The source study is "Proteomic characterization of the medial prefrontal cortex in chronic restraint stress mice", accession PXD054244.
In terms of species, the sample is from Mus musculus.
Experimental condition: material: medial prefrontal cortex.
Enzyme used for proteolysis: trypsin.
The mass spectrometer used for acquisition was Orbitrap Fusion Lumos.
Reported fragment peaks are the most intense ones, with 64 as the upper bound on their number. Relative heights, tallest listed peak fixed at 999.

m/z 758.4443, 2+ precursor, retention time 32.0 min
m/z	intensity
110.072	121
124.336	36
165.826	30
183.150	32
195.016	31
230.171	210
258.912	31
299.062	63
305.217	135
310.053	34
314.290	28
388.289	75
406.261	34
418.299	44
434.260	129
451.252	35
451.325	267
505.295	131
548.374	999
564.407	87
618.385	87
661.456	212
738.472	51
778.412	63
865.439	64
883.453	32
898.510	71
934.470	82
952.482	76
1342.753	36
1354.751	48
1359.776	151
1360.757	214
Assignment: (+304.21)-EAIC(+57.02)SSLK(+304.21) - 0.99
Formula: C53[13C]14H116N12[15N]4O20S; Theoretical neutral mass: 1514.8624 Da; Cleavages seen: 7 of 7; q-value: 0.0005; From protein: Vacuolar protein sorting-associated protein 18 homolog (Vps18, Q8R307); Species: Mus musculus; Stretches of unproven order: none
Peaks accounted for: [(305.22, "cleaved tag"), (406.26, "a1"), (434.26, "b1"), (451.33, "y1"), (505.30, "b2"), (564.41, "y2"), (618.39, "b3"), (738.47, "y4"), (778.41, "b4"), (865.44, "b5"), (898.51, "y5"), (934.47, "b6-H2O"), (952.48, "b6")]